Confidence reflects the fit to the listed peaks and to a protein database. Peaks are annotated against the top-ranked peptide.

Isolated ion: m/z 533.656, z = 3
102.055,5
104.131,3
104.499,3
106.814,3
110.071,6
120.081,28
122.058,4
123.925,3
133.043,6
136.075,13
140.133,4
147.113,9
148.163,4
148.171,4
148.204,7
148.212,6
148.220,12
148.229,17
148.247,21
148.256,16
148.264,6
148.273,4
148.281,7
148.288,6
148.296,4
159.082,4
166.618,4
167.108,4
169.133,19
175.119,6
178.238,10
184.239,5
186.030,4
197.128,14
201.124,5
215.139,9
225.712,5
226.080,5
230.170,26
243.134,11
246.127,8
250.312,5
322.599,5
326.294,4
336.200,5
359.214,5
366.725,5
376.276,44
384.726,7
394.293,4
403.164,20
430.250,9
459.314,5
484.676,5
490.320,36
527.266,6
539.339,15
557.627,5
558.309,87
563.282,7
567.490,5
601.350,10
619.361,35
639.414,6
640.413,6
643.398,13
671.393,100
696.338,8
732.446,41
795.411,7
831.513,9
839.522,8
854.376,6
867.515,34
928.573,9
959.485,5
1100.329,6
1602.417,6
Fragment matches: [(376.276, "y1"), (490.320, "y2"), (619.361, "y3"), (732.446, "y4"), (366.725, "y4(2+)"), (831.513, "y5"), (928.573, "y6"), (359.214, "b1"), (430.250, "b2"), (558.309, "b3"), (671.393, "b4"), (867.515, "b6"), (601.350, "y3-H2O"), (643.398, "a4"), (839.522, "a6"), (169.133, "int PV-CO"), (197.128, "int PV"), (215.139, "int IE-CO"), (243.134, "int IE"), (102.055, "imm E"), (230.170, "intact tag")]
Leading candidate: [TMT6plex]-EAQLPVIENK[TMT6plex]
Confidence: near certain, 99%
Explained intensity: 57%
Observed mass: 1597.946 Da
Order not fixed by the main ion series: none

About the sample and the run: The biological source of the sample is Felis catus. Conditions of this sample: material: kidney medulla. The digestion used trypsin. Mass spectrometer used: Orbitrap Fusion Lumos.